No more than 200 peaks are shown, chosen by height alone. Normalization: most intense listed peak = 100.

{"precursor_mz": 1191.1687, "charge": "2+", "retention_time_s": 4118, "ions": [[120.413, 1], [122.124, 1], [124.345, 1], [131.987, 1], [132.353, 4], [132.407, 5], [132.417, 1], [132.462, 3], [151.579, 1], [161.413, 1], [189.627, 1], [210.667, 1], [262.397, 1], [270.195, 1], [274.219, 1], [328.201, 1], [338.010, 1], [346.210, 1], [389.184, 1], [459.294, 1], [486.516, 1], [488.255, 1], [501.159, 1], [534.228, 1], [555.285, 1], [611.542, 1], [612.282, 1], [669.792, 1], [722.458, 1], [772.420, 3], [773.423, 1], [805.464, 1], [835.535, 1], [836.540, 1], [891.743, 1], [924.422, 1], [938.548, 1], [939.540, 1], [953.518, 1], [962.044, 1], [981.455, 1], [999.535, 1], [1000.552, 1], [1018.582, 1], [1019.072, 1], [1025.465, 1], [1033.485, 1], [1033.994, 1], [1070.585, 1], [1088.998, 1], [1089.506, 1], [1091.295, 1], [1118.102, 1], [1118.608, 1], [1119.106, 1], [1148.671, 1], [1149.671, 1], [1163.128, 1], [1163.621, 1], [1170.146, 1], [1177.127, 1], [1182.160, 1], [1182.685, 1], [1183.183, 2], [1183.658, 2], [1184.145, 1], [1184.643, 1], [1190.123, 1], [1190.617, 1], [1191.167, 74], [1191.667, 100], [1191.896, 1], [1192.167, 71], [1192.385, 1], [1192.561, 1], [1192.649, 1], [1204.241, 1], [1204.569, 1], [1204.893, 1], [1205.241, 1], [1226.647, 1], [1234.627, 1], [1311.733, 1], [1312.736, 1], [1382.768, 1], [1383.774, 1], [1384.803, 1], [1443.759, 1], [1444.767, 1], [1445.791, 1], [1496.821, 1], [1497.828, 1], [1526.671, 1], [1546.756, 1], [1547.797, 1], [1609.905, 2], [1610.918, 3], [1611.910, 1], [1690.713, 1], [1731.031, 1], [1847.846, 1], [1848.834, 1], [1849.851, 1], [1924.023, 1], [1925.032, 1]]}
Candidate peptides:
1. RIPEIILCPIYANLPSELQAK (high, 99%)
PTMs: none; Molecular formula: C109H181N27O30S; Theoretical neutral mass: 2380.3188 Da; Mass error: +1.7 ppm; Matched intensity: 85%; Cleavages seen: 12 of 20; Measured neutral mass: 2380.323 Da; Residues whose order the peaks leave open: R1-I2, P3-I6, P9-I10, P15-E17, Q19-A20
Marked peaks:
mz,ion
270.195,b2
346.210,y3
459.294,y4
722.458,b6
772.420,y7
773.423,y7 13C
805.464,b14++
835.535,b7
836.540,b7 13C
938.548,b8
953.518,b17-NH3++
999.535,y9
1018.582,b18++
1070.585,y10
1118.102,b20++
1118.608,b20++ 13C
1119.106,b20++ 13C2
1148.671,b10
1149.671,b10 13C
1182.160,precursor-H2O++
1191.167,precursor++
1191.667,precursor++ 13C
1192.167,precursor++ 13C2
1311.733,b11
1312.736,b11 13C
1382.768,b12
1383.774,b12 13C
1443.759,y13
1444.767,y13 13C
1496.821,b13
1497.828,b13 13C
1609.905,b14
1610.918,b14 13C
1611.910,b14 13C2

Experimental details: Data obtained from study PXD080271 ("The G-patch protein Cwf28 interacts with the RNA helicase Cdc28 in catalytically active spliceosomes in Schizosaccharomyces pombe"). Source organism: Schizosaccharomyces pombe. The sample: strain: h- cwf28-TAP::KanMX4; genotype: Cwf28 C-terminally TAP-tagged; material: tandem affinity purification eluate from cells; treatment: bait: Cwf28-TAP; medium: YE + 5S, 32 °C; extract: tandem affinity purification, tryptic digest. Proteolytic enzyme: trypsin. Tandem mass spectra were obtained on LTQ Orbitrap Elite by means of HCD fragmentation.